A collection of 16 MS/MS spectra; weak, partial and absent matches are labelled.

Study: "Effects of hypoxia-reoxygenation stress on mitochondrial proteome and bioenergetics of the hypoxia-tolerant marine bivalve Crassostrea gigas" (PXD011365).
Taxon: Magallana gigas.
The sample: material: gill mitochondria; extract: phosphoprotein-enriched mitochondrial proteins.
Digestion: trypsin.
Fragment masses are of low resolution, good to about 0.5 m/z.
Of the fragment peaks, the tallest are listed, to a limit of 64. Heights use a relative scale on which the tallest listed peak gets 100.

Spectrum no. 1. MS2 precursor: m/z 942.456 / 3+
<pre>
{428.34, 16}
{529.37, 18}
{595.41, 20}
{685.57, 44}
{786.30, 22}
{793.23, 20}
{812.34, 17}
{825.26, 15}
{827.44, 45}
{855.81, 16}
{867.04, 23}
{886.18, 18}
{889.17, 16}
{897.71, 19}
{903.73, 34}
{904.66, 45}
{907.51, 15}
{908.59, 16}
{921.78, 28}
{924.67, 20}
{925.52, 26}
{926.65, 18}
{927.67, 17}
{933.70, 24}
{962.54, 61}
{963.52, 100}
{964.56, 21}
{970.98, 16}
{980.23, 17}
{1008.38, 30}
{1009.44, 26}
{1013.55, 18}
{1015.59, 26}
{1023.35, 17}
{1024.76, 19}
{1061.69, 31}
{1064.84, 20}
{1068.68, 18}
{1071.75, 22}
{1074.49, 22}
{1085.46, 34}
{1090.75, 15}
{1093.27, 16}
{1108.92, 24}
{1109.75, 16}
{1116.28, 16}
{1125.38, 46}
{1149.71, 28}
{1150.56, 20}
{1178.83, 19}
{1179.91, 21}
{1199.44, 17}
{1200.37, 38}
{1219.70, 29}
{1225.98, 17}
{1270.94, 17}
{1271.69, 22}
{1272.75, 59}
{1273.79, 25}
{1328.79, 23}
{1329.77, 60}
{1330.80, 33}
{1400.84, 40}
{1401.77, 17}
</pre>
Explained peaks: no assignments
Possible peptides: no reliable match

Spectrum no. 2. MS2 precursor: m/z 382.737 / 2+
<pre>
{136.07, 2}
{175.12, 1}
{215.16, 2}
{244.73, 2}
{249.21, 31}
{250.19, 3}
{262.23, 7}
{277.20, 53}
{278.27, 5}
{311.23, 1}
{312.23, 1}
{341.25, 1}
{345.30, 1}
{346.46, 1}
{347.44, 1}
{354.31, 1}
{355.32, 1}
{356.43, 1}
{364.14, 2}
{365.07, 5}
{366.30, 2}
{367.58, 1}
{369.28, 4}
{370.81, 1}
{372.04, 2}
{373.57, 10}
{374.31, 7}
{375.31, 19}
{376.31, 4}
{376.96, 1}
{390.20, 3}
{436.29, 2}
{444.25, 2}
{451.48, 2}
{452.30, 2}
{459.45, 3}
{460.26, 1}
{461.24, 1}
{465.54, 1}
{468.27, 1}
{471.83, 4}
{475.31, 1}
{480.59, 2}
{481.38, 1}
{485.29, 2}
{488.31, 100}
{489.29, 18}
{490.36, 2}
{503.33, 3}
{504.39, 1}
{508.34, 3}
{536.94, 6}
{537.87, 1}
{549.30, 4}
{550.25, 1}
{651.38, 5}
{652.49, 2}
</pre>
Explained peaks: 373.57 (p-H2O++), 651.38 (y6), 503.33 (a5), 652.49 (y6 isotope)
Possible peptides:
1. LFKAASK (45%)

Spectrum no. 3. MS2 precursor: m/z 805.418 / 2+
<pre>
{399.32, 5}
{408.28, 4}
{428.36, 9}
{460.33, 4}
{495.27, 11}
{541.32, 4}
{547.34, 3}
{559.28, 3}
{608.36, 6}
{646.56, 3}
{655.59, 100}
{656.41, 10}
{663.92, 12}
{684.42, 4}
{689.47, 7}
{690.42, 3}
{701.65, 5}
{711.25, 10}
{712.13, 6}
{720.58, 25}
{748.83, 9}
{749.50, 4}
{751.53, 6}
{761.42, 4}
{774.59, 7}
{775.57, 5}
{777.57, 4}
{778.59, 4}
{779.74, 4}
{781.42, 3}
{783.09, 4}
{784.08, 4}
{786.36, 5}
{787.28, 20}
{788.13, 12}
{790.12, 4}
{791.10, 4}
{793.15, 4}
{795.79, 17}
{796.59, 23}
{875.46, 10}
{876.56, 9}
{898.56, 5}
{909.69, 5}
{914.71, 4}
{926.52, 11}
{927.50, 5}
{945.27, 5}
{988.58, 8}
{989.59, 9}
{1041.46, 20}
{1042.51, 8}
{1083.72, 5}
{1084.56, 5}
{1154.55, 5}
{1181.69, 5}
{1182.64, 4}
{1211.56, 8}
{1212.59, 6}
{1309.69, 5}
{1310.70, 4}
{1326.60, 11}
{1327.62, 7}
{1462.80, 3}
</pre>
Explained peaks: no assignments
Possible peptides: no reliable match

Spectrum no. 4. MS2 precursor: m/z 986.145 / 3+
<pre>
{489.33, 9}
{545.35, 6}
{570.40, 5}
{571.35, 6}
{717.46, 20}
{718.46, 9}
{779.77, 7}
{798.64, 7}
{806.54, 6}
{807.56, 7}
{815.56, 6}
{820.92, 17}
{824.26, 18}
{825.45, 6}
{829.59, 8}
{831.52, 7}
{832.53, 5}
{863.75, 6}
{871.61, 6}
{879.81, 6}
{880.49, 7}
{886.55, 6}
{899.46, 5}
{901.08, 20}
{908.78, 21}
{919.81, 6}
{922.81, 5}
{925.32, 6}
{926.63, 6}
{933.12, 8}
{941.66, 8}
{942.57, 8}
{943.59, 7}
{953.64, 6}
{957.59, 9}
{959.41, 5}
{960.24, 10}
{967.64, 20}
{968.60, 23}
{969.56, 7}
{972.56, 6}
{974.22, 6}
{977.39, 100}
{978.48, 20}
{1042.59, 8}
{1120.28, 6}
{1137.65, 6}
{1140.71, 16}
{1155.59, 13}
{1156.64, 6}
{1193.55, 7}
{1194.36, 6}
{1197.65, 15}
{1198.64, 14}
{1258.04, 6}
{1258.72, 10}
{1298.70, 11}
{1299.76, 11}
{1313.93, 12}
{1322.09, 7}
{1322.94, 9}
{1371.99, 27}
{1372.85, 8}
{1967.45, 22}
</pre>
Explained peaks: 977.39 (y8), 1371.99 (y23++), 908.78 (b16++ or y23-H2O+++), 717.46 (y6), 901.08 (y15++), 978.48 (y8 isotope), 1140.71 (y9), 1197.65 (y10), 1198.64 (y10 isotope), 1155.59 (b10), 1299.76 (y11 isotope), 1298.70 (y11), 489.33 (y8++), 718.46 (y6 isotope), 957.59 (y16++), 1042.59 (b9), 829.59 (b14++), 1322.09 (y22++), 880.49 (y7), 1193.55 (y20++), 1120.28 (b19++), 1156.64 (b10 isotope), 1137.65 (b10-H2O), 1258.04 (y21++), 899.46 (b16-H2O++), 570.40 (b5)
Possible peptides:
1. NVVQEDDLEIKC(cam)DVTGYPYPSVTWK at M+1 (90%)
Chemical formula: C132H199N31O44S
Cleavages seen: 12 of 24

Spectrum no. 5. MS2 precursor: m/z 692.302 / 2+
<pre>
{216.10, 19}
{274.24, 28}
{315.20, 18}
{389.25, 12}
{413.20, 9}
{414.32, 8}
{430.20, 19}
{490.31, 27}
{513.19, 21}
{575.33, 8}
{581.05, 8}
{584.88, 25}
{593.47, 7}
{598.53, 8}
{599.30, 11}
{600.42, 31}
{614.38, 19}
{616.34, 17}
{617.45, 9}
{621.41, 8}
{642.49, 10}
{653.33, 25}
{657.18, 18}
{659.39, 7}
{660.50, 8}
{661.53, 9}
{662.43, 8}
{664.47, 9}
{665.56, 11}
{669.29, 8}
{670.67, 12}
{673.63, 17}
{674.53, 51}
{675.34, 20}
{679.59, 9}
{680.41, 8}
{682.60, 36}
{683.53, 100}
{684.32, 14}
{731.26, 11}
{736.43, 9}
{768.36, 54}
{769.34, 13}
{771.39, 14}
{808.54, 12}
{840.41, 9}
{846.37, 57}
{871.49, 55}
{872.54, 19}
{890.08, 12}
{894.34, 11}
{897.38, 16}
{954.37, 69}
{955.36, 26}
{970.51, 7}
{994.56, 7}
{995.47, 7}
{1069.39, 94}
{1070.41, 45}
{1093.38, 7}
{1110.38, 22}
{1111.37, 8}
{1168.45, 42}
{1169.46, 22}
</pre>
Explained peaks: no assignments
Possible peptides: no peptide assigned

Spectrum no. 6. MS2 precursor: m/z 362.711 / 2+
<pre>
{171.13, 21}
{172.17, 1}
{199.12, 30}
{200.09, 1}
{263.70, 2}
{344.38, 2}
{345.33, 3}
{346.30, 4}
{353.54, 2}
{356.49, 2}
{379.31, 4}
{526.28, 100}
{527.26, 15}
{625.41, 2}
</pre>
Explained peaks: no assignments
Possible peptides: none found

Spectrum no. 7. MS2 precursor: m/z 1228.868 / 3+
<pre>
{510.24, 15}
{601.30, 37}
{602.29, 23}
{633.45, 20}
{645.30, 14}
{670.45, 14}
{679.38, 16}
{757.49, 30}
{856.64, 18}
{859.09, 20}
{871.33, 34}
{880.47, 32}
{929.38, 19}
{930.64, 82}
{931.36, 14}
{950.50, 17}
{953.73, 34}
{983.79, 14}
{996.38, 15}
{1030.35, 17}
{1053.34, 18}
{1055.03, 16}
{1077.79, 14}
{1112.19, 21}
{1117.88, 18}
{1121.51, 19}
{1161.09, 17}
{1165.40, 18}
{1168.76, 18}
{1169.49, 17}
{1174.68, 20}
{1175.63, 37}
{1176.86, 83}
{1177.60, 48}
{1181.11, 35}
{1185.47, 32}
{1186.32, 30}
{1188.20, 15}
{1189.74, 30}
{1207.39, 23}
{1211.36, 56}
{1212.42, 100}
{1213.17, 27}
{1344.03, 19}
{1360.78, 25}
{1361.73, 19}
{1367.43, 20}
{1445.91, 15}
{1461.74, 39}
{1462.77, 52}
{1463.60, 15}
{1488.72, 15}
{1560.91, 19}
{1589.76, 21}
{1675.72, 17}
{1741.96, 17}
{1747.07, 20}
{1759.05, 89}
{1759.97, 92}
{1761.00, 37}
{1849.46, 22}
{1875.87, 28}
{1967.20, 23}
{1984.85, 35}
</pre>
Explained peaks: no assignments
Possible peptides: no reliable match

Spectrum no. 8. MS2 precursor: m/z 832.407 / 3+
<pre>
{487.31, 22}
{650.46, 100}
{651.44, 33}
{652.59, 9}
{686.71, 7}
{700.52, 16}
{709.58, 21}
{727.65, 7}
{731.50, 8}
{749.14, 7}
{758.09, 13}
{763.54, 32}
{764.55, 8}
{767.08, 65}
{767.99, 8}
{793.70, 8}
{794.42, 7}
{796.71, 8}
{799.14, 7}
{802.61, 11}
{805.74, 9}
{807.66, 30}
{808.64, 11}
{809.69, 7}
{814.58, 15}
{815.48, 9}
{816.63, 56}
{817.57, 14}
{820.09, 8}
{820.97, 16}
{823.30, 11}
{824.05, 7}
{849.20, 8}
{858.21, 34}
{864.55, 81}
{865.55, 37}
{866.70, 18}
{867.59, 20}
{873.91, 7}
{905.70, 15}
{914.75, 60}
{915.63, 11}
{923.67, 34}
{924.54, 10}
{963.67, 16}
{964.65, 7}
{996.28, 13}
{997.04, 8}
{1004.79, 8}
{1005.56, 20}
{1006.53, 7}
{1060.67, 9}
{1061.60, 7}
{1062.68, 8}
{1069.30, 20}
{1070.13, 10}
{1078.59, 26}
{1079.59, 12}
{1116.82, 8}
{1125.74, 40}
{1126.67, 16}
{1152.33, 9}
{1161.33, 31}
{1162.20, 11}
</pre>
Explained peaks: no assignments
Possible peptides: no reliable match

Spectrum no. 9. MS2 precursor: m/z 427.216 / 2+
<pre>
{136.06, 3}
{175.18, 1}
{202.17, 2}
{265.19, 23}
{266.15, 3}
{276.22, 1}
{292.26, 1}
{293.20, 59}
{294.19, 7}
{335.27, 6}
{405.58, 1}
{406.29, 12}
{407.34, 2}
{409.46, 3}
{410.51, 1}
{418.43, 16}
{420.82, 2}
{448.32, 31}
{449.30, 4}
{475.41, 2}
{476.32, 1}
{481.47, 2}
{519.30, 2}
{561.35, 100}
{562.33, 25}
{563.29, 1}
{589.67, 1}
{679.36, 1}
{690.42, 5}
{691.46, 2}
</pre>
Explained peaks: no assignments
Possible peptides: no reliable match

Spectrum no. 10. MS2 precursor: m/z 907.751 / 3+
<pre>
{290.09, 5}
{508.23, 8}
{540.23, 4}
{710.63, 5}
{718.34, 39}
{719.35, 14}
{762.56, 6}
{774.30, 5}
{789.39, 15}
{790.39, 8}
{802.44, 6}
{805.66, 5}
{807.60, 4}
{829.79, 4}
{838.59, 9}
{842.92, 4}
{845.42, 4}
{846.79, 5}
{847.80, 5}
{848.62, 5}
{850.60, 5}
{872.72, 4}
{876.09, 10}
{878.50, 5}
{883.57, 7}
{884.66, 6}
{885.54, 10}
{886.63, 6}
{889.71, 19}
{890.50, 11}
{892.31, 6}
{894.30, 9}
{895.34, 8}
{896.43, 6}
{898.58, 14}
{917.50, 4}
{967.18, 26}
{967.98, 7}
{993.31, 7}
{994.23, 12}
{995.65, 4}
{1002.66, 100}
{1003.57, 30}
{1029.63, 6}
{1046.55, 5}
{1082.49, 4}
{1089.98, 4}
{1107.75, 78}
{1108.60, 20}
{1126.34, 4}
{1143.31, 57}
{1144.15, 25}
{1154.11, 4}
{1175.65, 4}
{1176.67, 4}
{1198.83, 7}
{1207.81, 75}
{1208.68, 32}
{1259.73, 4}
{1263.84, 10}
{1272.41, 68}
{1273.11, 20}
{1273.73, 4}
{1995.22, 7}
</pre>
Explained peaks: no assignments
Possible peptides: unidentified

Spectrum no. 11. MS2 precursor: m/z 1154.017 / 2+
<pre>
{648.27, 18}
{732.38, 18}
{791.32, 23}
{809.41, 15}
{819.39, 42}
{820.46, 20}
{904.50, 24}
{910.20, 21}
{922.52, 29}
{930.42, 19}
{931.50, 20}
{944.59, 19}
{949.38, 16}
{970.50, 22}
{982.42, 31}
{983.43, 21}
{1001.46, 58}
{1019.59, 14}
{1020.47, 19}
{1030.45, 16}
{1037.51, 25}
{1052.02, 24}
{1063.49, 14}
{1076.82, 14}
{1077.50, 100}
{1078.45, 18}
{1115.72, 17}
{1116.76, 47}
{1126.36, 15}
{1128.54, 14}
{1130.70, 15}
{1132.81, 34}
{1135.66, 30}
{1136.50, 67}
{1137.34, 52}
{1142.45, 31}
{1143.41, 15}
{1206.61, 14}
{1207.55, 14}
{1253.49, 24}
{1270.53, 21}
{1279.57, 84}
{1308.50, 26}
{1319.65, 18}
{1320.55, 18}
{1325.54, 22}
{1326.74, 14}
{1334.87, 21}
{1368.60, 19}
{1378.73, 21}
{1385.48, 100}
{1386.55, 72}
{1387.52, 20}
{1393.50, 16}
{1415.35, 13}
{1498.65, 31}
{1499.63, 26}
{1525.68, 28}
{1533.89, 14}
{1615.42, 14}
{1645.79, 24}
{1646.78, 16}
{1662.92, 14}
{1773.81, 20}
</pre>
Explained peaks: no assignments
Possible peptides: not identified

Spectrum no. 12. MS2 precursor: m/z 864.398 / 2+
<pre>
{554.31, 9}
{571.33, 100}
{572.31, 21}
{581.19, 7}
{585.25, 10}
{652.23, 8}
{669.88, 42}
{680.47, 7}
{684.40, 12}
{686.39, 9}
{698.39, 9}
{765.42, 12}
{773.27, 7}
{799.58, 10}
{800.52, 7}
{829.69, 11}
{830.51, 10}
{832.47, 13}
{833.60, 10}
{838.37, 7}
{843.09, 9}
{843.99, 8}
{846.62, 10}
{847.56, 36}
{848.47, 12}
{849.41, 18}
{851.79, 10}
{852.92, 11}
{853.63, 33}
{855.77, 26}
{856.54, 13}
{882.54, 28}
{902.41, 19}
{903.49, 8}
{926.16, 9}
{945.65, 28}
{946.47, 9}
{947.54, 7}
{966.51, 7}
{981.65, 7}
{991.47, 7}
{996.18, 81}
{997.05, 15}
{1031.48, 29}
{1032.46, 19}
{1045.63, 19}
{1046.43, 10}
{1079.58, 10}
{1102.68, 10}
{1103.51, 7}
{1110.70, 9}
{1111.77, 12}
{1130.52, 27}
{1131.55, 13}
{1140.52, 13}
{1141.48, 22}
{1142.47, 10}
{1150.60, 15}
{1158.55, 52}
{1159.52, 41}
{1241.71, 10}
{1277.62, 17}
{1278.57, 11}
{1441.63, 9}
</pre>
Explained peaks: 1241.71 (b10), 799.58 (y7), 686.39 (y6)
Possible peptides:
1. TWTDDYFLQANEPK (50%)

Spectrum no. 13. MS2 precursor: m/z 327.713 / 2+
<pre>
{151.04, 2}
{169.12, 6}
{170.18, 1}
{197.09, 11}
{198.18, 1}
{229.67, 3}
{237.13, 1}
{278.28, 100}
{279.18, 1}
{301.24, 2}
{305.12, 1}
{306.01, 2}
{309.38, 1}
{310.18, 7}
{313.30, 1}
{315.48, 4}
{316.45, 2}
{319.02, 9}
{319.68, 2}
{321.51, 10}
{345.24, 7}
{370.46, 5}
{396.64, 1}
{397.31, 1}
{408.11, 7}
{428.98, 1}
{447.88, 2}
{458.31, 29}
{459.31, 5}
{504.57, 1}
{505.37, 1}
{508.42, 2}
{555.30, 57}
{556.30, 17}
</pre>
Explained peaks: no assignments
Possible peptides: unknown

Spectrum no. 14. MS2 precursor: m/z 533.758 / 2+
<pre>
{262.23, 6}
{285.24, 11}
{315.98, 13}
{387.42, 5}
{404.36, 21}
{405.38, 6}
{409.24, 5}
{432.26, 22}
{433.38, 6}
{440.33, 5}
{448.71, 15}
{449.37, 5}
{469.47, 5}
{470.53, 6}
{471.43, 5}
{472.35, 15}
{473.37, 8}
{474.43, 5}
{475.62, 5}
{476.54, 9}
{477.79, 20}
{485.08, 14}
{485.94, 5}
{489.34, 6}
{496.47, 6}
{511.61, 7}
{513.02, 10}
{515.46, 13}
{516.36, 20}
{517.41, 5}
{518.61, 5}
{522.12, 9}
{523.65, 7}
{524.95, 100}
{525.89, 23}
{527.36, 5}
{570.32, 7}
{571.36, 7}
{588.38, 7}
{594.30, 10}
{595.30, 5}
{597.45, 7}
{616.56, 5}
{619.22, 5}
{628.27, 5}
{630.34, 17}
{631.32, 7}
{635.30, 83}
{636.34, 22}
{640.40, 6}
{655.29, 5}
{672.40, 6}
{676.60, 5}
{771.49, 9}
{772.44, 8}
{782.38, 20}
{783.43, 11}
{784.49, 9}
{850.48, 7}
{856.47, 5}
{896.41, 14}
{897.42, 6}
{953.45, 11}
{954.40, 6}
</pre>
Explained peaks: 524.95 (p-H2O++), 635.30 (y5), 636.34 (y5 isotope), 432.26 (b4), 782.38 (y6), 630.34 (a6), 448.71 (y7++), 896.41 (y7), 953.45 (y8), 783.43 (y6 isotope), 285.24 (b3), 433.38 (b4 isotope), 954.40 (y8 isotope), 640.40 (b6-H2O), 897.42 (y7 isotope), 409.24 (y3)
Possible peptides:
1. LGNFPEMMK (80%)

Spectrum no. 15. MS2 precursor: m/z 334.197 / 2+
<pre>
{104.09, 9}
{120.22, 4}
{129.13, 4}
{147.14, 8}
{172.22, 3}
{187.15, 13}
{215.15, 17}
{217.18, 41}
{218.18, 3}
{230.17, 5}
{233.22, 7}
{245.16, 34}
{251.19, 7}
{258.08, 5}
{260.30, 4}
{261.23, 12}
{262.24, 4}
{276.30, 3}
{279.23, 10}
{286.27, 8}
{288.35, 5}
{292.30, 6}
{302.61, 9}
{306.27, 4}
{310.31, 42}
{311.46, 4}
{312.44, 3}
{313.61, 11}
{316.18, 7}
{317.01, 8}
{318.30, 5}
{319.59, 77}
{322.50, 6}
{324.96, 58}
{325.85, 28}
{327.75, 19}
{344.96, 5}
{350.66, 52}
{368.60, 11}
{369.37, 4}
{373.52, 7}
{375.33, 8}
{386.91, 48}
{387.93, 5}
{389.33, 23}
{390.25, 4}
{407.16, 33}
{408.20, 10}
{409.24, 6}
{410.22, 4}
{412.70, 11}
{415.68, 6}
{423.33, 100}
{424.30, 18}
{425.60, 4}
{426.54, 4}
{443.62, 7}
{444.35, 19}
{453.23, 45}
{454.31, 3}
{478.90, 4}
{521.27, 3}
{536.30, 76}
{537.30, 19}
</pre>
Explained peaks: no assignments
Possible peptides: not identified

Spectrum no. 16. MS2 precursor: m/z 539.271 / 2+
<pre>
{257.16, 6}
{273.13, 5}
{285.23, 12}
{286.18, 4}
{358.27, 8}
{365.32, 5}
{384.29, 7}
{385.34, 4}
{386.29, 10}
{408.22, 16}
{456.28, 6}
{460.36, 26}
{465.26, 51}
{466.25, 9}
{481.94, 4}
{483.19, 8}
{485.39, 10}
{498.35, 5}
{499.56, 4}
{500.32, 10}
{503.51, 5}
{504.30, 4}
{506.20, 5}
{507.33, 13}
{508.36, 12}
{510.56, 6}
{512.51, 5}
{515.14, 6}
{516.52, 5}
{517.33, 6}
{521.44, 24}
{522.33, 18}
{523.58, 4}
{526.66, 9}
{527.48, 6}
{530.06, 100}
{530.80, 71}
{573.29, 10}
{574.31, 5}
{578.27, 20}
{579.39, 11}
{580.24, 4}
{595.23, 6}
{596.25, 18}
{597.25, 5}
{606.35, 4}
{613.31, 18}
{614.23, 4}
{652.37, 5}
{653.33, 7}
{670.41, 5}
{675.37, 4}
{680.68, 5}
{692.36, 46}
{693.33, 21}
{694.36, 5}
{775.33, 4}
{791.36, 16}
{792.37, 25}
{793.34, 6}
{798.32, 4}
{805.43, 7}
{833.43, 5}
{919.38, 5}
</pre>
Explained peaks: no assignments
Possible peptides: no reliable match